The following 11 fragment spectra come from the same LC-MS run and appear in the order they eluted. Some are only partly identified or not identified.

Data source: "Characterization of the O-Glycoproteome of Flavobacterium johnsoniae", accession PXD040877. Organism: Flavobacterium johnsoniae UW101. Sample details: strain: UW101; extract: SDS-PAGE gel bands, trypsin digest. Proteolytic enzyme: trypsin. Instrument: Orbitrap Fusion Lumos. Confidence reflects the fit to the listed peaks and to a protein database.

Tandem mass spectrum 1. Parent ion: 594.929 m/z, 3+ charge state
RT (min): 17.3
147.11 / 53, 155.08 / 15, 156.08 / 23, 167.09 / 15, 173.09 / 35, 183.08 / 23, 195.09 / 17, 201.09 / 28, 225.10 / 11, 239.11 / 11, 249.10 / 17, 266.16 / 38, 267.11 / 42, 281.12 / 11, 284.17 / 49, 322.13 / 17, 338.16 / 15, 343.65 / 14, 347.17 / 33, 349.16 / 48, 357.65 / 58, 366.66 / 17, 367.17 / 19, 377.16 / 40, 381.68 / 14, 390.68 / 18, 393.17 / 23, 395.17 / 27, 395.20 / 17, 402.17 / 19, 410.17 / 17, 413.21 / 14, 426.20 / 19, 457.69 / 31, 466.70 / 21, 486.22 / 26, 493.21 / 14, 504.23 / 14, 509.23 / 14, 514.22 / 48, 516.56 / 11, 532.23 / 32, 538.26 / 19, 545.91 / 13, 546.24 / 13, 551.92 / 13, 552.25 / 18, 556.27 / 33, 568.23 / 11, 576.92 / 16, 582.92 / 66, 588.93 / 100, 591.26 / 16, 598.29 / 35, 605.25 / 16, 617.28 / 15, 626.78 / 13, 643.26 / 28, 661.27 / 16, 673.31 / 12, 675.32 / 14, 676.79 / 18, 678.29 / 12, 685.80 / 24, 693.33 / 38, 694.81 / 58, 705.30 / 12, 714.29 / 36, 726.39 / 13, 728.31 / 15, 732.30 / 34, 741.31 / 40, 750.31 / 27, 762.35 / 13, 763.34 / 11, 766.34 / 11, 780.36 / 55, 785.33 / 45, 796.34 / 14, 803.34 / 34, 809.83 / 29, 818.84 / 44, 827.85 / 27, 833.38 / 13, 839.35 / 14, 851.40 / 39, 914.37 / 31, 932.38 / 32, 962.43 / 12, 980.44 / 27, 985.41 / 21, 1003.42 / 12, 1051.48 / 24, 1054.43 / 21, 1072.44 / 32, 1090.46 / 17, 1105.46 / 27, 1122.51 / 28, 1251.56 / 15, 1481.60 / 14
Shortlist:
- EAGHHEAAEASHE[+14.0157]EHK [strong]
Peak assignments: 588.93 (precursor-H2O³⁺), 357.65 (b(7)-H2O²⁺), 694.81 (y(12)²⁺), 780.36 (y(6)), 147.11 (y(1)), 284.17 (y(2)), 514.22 (b(5)-H2O), 785.33 (b(8)-H2O), 818.84 (b(15)²⁺), 267.11 (HE internal), 741.31 (b(14)-H2O²⁺), 377.16 (b(4)-H2O), 851.40 (y(7)), 266.16 (y(2)-H2O), 693.33 (y(5)), 714.29 (b(7)-H2O), 173.09 (a(2)), 803.34 (b(8)), 732.30 (b(7)), 556.27 (y(4)), 347.17 (y(5)²⁺), 1072.44 (b(11)-H2O), 532.23 (b(5)), 932.38 (b(9)), 457.69 (b(9)-H2O²⁺), 914.37 (b(9)-H2O), 809.83 (b(15)-H2O²⁺), 643.26 (b(6)-H2O), 201.09 (b(2)), 1122.51 (y(10)), 750.31 (b(14)²⁺), 980.44 (y(8)), 395.17 (b(4)), 1051.48 (y(9)), 393.17 (b(8)-H2O²⁺), 183.08 (b(2)-H2O), 466.70 (b(9)²⁺), 985.41 (b(10)-H2O), 426.20 (y(7)²⁺), 402.17 (b(8)²⁺), 538.26 (y(4)-H2O), 367.17 (a(4)), 676.79 (b(13)-H2O²⁺), 390.68 (y(6)²⁺), 552.25 (y(15)³⁺ iso1), 395.20 (y(3)-H2O), 366.66 (b(7)²⁺), 1090.46 (b(11)), 249.10 (HE-H2O internal), 322.13 (b(6)-H2O²⁺), 195.09 (GH internal), 410.17 (HE[+14.0157]E internal), 661.27 (b(6)), 605.25 (b(12)-H2O²⁺), 1251.56 (y(11)), 167.09 (GH-CO internal), 338.16 (y(5)-H2O²⁺), 617.28 (y(11)-H2O²⁺), 493.21 (b(10)-H2O²⁺), 509.23 (y(13)³⁺), 413.21 (y(3)), 1481.60 (b(14)-H2O), 675.32 (y(5)-H2O), 381.68 (y(6)-H2O²⁺), 504.23 (a(5)), 551.92 (y(15)³⁺), 833.38 (y(7)-H2O), 762.35 (y(6)-H2O), 1003.42 (b(10)), 962.43 (y(8)-H2O), 763.34 (y(13)²⁺), 239.11 (HE-CO internal), 225.10 (SH internal), 281.12 (HE[+14.0157] internal)

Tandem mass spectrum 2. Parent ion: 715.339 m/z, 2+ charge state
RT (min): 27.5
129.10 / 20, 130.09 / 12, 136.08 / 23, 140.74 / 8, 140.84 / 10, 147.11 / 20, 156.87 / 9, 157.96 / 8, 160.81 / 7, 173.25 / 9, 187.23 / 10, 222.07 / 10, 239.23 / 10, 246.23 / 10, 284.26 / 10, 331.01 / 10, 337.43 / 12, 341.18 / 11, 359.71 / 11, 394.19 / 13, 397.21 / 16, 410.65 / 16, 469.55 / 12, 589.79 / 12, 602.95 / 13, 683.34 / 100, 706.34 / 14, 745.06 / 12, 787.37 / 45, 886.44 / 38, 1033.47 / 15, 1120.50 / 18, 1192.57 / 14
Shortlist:
- [+26.0157]-AREQFEVM[+15.9949]SYK [weak]
Peak assignments: 683.34 (precursor-CH4SO²⁺), 787.37 (b(6)), 886.44 (b(7)), 136.08 (imm. Y), 129.10 (y(1)-H2O), 147.11 (y(1)), 1120.50 (b(9)), 397.21 (y(3)), 1033.47 (b(8)), 706.34 (precursor-H2O²⁺), 394.19 (b(6)²⁺), 130.09 (y(1)-NH3)

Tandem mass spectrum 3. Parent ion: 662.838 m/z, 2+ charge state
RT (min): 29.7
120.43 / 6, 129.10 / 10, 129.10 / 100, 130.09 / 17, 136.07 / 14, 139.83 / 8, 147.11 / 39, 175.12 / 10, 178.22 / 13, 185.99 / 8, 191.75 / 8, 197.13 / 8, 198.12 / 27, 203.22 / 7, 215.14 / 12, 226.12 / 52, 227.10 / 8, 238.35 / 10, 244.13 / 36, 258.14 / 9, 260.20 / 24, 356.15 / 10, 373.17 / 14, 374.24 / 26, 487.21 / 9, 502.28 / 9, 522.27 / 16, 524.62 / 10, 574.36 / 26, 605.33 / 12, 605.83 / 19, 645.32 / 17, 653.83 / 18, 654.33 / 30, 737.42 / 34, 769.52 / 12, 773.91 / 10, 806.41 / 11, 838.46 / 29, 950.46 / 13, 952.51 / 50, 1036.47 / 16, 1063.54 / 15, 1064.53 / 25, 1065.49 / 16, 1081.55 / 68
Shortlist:
- N[+0.9840]KENTYSLNIK [very strong]
Peak assignments: 129.10 (y(1)-H2O), 1081.55 (y(9)), 226.12 (b(2)-H2O), 952.51 (y(8)), 147.11 (y(1)), 244.13 (b(2)), 737.42 (y(6)), 654.33 (precursor-NH3²⁺), 838.46 (y(7)), 574.36 (y(5)), 374.24 (y(3)), 1064.53 (y(9)-NH3), 260.20 (y(2)), 653.83 (precursor-H2O²⁺), 130.09 (y(1)-NH3), 1065.49 (b(9)), 1063.54 (y(9)-H2O), 136.07 (imm. Y), 373.17 (b(3)), 605.33 (y(10)²⁺), 356.15 (b(3)-NH3), 487.21 (b(4)), 258.14 (KE internal), 227.10 (b(2)-NH3)

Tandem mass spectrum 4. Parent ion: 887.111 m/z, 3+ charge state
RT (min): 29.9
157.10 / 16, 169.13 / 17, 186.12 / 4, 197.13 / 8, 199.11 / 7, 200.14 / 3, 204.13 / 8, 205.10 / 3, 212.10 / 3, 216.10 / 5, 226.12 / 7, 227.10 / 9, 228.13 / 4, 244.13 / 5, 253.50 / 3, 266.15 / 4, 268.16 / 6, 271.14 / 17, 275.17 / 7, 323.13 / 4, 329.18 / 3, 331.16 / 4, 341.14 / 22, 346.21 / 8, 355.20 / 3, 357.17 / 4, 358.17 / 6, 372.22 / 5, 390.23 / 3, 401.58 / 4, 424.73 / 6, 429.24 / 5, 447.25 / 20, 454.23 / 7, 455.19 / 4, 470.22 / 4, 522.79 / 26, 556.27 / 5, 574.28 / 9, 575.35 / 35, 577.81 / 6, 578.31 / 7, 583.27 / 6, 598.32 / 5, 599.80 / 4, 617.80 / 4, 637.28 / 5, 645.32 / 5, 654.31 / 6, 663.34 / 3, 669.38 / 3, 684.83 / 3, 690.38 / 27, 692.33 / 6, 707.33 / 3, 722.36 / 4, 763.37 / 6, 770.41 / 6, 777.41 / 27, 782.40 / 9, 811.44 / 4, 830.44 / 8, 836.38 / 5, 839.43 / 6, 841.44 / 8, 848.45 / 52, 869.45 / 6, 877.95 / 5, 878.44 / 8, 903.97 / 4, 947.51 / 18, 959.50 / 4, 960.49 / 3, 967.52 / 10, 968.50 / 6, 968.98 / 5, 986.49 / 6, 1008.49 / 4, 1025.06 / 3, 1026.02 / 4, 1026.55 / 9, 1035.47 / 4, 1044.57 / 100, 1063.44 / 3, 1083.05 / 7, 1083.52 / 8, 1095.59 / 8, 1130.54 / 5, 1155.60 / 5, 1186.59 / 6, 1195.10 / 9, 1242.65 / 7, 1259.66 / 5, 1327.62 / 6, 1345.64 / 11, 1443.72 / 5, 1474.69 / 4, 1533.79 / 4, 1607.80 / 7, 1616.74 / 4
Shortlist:
- GVNPENLEAKGFGSSQPVASN[+0.9840]KTAAGK [strong]
Peak assignments: 1044.57 (y(11)), 848.45 (y(9)), 575.35 (y(6)), 777.41 (y(8)), 690.38 (y(7)), 522.79 (y(11)²⁺), 341.14 (NPE internal), 447.25 (y(5)), 947.51 (y(10)), 169.13 (PV-CO internal), 271.14 (b(3)), 157.10 (b(2)), 1195.10 (y(24)²⁺), 227.10 (PE internal), 1026.55 (y(11)-H2O), 204.13 (y(2)), 346.21 (y(4)), 197.13 (PV internal), 830.44 (y(9)-H2O), 454.23 (PENL internal), 199.11 (PE-CO internal), 1607.80 (y(17)), 275.17 (y(3)), 226.12 (QP internal), 578.31 (y(12)-NH3²⁺), 268.16 (PVA internal), 692.33 (b(14)-NH3²⁺), 577.81 (y(12)-H2O²⁺), 654.31 (PENLEA internal), 424.73 (y(9)²⁺), 583.27 (PENLE internal), 1186.59 (y(24)-NH3²⁺), 372.22 (KTAA internal), 1155.60 (y(12)-NH3), 598.32 (PVASN[+0.9840]K internal), 216.10 (SQ internal), 1259.66 (y(13)), 429.24 (y(5)-H2O), 836.38 (b(8)-NH3), 244.13 (N[+0.9840]K internal), 228.13 (NL internal), 357.17 (ENL internal), 186.12 (y(2)-H2O), 470.22 (PVASN[+0.9840] internal), 903.97 (y(19)²⁺), 331.16 (SN[+0.9840]K internal), 455.19 (NPEN internal), 323.13 (NPE-H2O internal), 205.10 (GF internal), 212.10 (NP internal), 707.33 (b(7)-NH3), 200.14 (AK internal), 355.20 (PVAS internal), 329.18 (y(4)-NH3)

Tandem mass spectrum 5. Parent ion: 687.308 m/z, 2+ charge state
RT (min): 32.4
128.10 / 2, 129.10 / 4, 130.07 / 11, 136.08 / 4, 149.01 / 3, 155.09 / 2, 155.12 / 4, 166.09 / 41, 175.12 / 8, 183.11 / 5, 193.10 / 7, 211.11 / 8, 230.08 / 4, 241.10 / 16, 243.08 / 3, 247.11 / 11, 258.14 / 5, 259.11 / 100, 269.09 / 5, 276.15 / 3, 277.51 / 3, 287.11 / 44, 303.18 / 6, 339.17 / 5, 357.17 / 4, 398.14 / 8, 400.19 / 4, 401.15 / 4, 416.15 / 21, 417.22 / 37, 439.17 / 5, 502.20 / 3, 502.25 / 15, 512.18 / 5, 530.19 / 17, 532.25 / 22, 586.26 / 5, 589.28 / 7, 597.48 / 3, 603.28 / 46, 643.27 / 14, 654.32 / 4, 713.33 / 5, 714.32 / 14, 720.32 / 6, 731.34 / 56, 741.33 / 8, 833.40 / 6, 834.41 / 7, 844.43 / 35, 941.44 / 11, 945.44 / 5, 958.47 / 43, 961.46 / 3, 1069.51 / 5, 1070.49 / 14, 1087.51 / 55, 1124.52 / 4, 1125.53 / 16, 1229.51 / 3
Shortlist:
- [+26.0157]-EMENLQADNQR [strong]
Peak assignments: 259.11 (a(2)), 731.34 (y(6)), 1087.51 (y(9)), 603.28 (y(5)), 287.11 (b(2)), 958.47 (y(8)), 417.22 (y(3)), 844.43 (y(7)), 532.25 (y(4)), 416.15 (b(3)), 530.19 (b(4)), 643.27 (b(5)), 1070.49 (y(9)-NH3), 714.32 (y(6)-NH3), 941.44 (y(8)-NH3), 398.14 (b(3)-H2O), 175.12 (y(1)), 303.18 (y(2)), 1069.51 (y(9)-H2O), 269.09 (b(2)-H2O), 339.17 (ENL-H2O internal), 713.33 (y(6)-H2O), 512.18 (b(4)-H2O), 586.26 (y(5)-NH3), 400.19 (y(3)-NH3), 357.17 (ENL internal), 502.20 (a(4))

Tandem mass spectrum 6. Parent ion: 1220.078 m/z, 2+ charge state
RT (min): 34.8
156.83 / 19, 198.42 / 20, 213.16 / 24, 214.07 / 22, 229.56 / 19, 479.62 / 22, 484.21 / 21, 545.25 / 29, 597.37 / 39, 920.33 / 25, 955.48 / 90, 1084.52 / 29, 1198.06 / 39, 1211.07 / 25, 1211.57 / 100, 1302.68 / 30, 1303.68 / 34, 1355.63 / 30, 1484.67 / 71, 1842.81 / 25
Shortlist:
- IVLRDENDELM[+31.9898]NQYLTNNGR [very weak]
Peak assignments: 1211.57 (precursor-NH3²⁺), 955.48 (b(8)), 1484.67 (y(12)), 597.37 (b(5)), 1355.63 (y(11)), 1084.52 (b(9)), 1211.07 (precursor-H2O²⁺), 1842.81 (y(15)), 213.16 (b(2))

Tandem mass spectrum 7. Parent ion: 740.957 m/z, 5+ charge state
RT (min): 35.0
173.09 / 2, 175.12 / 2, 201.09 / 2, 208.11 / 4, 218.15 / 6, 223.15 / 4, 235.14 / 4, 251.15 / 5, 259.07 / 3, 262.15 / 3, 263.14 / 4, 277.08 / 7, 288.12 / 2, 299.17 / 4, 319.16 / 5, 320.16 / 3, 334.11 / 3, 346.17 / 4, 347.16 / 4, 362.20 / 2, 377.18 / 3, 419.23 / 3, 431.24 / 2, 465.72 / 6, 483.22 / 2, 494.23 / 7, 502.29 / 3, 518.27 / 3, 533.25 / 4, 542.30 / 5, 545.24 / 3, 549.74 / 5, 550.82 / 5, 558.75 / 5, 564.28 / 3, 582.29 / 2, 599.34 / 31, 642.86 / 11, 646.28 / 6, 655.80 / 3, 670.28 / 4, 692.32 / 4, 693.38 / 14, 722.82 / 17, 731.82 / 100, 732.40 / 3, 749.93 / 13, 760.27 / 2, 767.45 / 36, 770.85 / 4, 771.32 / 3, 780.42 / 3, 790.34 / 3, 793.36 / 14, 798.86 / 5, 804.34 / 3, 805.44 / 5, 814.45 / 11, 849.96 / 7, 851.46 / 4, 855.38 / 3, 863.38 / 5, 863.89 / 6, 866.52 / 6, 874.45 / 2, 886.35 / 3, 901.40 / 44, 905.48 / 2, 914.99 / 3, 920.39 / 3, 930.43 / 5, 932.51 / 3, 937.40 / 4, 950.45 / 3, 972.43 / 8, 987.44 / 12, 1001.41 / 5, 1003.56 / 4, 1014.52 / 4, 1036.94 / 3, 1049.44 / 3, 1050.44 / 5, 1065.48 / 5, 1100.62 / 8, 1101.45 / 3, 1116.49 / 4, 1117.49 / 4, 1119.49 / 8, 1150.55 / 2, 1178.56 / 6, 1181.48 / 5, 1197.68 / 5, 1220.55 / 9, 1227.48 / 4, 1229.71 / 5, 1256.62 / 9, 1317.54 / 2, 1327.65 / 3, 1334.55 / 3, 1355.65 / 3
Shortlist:
- KEESKNYADIMTEGEM[+15.9949]EAELTSPPHVPKPVGNR with an M+1 precursor [strong]
Peak assignments: 767.45 (y(7)), 599.34 (y(11)²⁺), 693.38 (y(13)²⁺), 749.93 (y(14)²⁺), 814.45 (y(15)²⁺), 642.86 (y(12)²⁺), 1100.62 (y(10)), 849.96 (y(16)²⁺), 866.52 (y(8)), 863.89 (b(15)²⁺ iso1), 1178.56 (b(10)), 798.86 (b(14)²⁺), 550.82 (y(10)²⁺), 542.30 (y(5)), 863.38 (b(15)²⁺), 1197.68 (y(11)), 805.44 (y(15)-H2O²⁺), 1065.48 (b(9)), 533.25 (b(9)²⁺), 950.45 (b(8)), 334.11 (GEM[+15.9949] internal), 1101.45 (b(19)²⁺), 502.29 (y(9)²⁺), 790.34 (b(14)-NH3²⁺), 1036.94 (b(18)²⁺), 431.24 (PPHV internal), 175.12 (y(1)), 905.48 (y(17)-H2O²⁺), 288.12 (TEG internal)

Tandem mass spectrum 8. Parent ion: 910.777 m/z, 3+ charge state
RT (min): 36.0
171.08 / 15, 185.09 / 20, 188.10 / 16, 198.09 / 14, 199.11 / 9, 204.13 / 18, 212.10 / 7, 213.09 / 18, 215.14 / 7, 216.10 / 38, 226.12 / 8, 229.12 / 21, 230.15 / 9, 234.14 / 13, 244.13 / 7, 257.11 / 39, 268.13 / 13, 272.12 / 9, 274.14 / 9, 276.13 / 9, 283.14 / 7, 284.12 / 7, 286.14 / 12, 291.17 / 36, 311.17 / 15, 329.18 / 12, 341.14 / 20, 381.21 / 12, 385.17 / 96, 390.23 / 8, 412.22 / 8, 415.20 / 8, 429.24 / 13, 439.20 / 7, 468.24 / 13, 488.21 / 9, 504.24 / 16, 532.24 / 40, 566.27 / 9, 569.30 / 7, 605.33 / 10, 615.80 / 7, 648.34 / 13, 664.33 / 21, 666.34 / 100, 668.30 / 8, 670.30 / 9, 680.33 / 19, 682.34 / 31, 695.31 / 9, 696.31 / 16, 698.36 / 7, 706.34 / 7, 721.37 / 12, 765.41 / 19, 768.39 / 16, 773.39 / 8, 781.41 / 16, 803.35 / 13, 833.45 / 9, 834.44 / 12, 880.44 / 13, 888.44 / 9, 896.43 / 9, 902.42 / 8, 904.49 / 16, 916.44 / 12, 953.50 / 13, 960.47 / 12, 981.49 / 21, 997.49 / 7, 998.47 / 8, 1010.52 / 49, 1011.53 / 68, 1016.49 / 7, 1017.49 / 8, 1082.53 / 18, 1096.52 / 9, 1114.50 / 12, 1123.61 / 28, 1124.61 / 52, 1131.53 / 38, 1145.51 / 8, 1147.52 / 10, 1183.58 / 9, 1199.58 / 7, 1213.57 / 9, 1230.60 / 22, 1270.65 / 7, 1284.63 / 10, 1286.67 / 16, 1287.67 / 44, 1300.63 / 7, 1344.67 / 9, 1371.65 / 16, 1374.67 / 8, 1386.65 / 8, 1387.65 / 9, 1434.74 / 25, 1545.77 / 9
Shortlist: no peptide assigned

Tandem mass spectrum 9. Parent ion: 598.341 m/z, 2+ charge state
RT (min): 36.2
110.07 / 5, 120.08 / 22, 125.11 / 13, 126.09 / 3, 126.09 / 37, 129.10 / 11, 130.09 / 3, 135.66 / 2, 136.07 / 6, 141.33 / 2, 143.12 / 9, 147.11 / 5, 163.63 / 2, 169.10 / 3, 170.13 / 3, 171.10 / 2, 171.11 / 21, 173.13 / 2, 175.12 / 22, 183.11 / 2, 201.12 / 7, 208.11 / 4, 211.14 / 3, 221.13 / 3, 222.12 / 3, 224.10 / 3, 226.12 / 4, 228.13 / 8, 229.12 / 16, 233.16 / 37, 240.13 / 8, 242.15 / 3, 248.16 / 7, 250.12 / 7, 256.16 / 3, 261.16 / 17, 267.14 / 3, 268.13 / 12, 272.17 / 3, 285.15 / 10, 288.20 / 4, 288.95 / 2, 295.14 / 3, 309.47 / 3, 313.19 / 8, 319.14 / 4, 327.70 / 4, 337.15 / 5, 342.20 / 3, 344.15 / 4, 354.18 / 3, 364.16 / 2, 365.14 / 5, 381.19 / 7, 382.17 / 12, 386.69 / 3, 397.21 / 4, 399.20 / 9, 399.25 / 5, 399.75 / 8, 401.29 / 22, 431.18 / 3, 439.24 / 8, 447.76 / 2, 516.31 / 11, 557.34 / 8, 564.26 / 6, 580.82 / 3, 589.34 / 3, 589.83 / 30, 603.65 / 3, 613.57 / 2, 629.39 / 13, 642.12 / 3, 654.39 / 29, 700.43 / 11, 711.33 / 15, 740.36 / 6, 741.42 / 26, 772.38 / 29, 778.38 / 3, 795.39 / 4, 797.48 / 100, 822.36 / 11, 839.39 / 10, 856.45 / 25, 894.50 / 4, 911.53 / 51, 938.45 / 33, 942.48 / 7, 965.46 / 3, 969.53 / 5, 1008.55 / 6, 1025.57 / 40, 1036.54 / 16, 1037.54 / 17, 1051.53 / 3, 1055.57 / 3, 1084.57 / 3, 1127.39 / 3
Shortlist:
- [+42.0106]-KNNPALDILR [strong]
Peak assignments: 797.48 (y(7)), 911.53 (y(8)), 1025.57 (y(9)), 589.83 (precursor-NH3²⁺), 175.12 (y(1)), 401.29 (y(3)), 171.11 (b(1)), 229.12 (LD internal), 629.39 (y(5)), 268.13 (b(2)-NH3), 382.17 (b(3)-NH3), 700.43 (y(6)), 516.31 (y(4)), 285.15 (b(2)), 143.12 (a(1)), 399.20 (b(3)), 201.12 (LD-CO internal), 381.19 (b(3)-H2O), 1008.55 (y(9)-NH3), 399.25 (y(7)²⁺), 795.39 (b(7)), 397.21 (PALD internal), 288.20 (y(2)), 894.50 (y(8)-NH3), 267.14 (b(2)-H2O), 589.34 (precursor-H2O²⁺), 169.10 (PA internal), 342.20 (LDI internal)

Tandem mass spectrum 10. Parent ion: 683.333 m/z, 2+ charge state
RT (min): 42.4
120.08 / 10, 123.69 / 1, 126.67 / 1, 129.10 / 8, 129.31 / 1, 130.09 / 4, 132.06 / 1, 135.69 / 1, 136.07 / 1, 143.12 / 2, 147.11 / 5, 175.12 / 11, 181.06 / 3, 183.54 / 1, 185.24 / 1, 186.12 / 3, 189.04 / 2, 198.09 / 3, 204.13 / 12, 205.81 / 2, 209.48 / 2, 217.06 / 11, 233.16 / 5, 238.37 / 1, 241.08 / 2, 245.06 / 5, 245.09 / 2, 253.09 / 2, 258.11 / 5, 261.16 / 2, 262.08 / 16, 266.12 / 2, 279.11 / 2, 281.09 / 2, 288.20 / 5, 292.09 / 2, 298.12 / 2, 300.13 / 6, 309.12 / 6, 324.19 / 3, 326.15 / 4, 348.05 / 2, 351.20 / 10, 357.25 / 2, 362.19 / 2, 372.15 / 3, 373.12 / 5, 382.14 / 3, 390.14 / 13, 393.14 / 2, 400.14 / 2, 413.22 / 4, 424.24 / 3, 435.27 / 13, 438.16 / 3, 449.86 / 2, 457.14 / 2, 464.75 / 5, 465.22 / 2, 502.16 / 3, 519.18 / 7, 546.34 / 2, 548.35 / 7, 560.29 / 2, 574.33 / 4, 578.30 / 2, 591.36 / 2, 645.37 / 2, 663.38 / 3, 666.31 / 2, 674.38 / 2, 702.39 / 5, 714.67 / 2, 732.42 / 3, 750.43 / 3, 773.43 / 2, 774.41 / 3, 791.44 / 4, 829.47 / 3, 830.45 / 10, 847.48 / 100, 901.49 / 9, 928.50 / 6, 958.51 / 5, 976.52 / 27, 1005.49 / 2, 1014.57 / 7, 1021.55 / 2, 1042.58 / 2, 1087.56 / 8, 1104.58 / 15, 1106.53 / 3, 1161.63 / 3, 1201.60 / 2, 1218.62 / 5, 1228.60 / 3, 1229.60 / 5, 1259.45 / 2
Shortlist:
- M[+15.9949]NQEPW[+15.9949]LFLR [moderate]
Peak assignments: 847.48 (y(6)), 976.52 (y(7)), 262.08 (b(2)), 1104.58 (y(8)), 390.14 (b(3)), 435.27 (y(3)), 175.12 (y(1)), 120.08 (imm. F), 830.45 (y(6)-NH3), 1087.56 (y(8)-NH3), 548.35 (y(4)), 519.18 (b(4)), 300.13 (PW[+15.9949] internal), 233.16 (LF-CO internal), 245.06 (b(2)-NH3), 288.20 (y(2)), 1218.62 (y(9)), 373.12 (b(3)-NH3), 958.51 (y(7)-H2O), 258.11 (QE internal), 413.22 (PW[+15.9949]L internal), 326.15 (b(3)-CH4SO), 750.43 (y(5)), 424.24 (y(6)²⁺), 502.16 (b(4)-NH3), 198.09 (b(2)-CH4SO), 372.15 (NQE internal), 1201.60 (y(9)-NH3), 560.29 (PW[+15.9949]LF internal), 261.16 (LF internal)

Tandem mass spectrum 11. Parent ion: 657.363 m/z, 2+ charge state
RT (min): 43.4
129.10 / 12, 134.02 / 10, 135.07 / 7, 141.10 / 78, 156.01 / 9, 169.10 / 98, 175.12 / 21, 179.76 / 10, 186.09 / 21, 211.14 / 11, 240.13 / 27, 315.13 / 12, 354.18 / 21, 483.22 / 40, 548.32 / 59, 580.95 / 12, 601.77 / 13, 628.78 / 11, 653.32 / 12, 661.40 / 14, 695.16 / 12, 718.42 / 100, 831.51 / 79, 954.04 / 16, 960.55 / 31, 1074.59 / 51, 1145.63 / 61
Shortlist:
- [+26.0157]-AAANELGLPLYR [strong]
Peak assignments: 718.42 (y(6)), 169.10 (b(2)), 831.51 (y(7)), 141.10 (a(2)), 1145.63 (y(10)), 548.32 (y(4)), 1074.59 (y(9)), 483.22 (b(5)), 960.55 (y(8)), 240.13 (b(3)), 175.12 (y(1)), 186.09 (AN internal), 354.18 (b(4)), 661.40 (y(5)), 653.32 (b(7)), 315.13 (ANE internal), 211.14 (LP internal)